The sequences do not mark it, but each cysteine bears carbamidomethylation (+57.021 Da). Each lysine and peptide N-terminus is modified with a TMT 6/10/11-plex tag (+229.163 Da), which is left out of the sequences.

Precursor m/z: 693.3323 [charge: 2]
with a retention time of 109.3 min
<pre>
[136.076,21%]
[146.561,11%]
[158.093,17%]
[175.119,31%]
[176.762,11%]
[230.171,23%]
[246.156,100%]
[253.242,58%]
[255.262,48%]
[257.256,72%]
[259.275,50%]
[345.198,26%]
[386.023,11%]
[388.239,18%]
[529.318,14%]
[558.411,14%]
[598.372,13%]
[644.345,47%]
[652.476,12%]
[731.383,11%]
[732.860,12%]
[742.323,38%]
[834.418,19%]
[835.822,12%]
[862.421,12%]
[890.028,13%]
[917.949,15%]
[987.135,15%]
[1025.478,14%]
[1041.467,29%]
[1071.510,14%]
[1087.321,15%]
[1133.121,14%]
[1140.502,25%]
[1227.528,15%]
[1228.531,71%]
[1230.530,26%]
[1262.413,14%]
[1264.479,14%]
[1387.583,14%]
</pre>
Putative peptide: DALDSMYDAR, confident, 99%
Modifications: only the fixed ones; Calculated mass: 1384.6496 Da; Error: +0.3 ppm; Intensity explained: 44%; Protein: Dynein heavy chain, axonemal (MGAL_10B002493, A0A8B6FN07); Location: 3771-3780; Measured neutral mass: 1384.650 Da; Residues the ladder does not order: A2-L3
Fragment ions: y1 = 175.119, y2 = 246.156, y6 = 742.323, y9 = 1041.467, b1 = 345.198, b3 = 529.318, b4 = 644.345, b5 = 731.383, b6 = 862.421, b7 = 1025.478, b8 = 1140.502, y1-NH3 = 158.093, a2 = 388.239, a6 = 834.418, imm. Y = 136.076, cleaved tag = 230.171

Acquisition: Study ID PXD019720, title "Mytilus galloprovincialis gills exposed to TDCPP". The specimen is from Mytilus galloprovincialis. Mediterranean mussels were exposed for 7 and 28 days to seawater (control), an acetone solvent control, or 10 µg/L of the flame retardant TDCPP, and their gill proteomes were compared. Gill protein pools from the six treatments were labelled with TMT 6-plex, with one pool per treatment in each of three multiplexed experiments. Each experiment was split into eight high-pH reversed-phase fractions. Experimental condition: run type: fraction series; material: gills; mixed conditions: control, solvent control (acetone) and TDCPP 10 µg/L at 7 and 28 days; extract: high pH reversed-phase peptide fraction; fraction: fraction 1. Proteins were digested with trypsin. The experiment used LTQ Orbitrap Elite as its mass spectrometer.